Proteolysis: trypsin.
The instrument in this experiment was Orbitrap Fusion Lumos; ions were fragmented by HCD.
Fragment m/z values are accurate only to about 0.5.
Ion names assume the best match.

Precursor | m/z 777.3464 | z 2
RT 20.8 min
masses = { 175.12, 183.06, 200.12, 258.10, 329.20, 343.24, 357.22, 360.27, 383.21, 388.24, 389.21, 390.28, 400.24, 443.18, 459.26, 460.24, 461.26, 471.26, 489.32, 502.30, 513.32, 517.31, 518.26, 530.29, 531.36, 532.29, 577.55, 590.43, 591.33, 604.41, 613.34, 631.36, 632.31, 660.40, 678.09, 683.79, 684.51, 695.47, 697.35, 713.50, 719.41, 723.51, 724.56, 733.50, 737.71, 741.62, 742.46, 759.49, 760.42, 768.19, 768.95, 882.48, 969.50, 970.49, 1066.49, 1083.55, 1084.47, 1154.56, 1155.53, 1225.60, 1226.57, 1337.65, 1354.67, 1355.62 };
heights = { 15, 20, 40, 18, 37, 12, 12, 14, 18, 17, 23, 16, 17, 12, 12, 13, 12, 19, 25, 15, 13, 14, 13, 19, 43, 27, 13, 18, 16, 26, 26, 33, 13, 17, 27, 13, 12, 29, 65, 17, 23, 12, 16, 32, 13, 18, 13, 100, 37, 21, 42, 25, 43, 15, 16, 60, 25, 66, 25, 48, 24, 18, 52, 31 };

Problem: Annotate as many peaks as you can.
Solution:
- 360.27: y3+ +GRK
- 489.32: y4+ +E
- 604.41: y5+ +D
- 719.41: y6+ +D
- 882.48: y7+ +Y
- 969.50: y8+ +S
- 1083.55: y9+ +N
- 1154.56: y10+ +A
- 1225.60: y11+ +A
- 613.34: y11++
- 1354.67: y12+ +E
- 678.09: y12++
- 200.12: b2+ +AQ
- 329.20: b3+ +E
- 400.24: b4+ +A
- 471.26: b5+ +A
- 343.24: y3-NH3+
- 1066.49: y9-NH3+
- 1337.65: y12-NH3+
- 183.06: b2-NH3+
- 383.21: b4-NH3+
- 970.49: y8+ iso1
- 1084.47: y9+ iso1
- 1155.53: y10+ iso1
- 1226.57: y11+ iso1
- 1355.62: y12+ iso1

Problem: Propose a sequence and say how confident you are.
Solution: AQEAANSYDDEGRK
Certainty: 0.99